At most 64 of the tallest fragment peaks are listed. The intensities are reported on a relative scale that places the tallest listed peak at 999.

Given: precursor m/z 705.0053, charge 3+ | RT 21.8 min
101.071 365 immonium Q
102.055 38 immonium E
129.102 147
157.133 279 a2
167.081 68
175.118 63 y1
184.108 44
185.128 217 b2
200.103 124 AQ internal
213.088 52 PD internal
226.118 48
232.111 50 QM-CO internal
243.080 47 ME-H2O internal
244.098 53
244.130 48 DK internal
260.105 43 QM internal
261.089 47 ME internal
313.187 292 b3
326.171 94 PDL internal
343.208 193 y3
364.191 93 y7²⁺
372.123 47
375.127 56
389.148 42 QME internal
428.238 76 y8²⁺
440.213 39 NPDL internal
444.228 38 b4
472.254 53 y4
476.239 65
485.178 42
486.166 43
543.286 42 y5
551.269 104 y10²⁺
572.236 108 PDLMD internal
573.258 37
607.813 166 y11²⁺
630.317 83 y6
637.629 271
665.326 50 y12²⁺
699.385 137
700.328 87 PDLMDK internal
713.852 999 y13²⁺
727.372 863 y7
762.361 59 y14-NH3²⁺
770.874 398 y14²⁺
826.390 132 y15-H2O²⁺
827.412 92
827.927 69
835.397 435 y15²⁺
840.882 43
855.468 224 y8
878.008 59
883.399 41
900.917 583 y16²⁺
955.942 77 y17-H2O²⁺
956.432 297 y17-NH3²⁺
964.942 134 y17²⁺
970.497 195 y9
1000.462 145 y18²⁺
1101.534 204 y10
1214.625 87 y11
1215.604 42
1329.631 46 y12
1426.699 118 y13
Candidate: LAQMENPDLMDKPSAEPAR
Assignment confidence: confident, 99%
Monoisotopic mass: 2111.9980 Da | Share of listed intensity explained: 85% | Cleavages seen: 17 of 18 | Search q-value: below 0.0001 | Protein: Sel1 domain protein repeat-containing protein (Amuc_2163, B2UPU2)

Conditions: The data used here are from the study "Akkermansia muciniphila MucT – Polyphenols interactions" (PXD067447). Organism of origin: Akkermansia muciniphila ATCC BAA-835. Conditions of this sample: strain: MucT (ATCC BAA-835); material: cells; medium: basal medium; treatment: vehicle control; time: 21 h. Protease: trypsin. The instrument was Orbitrap Exploris 480, and the fragmentation method was HCD.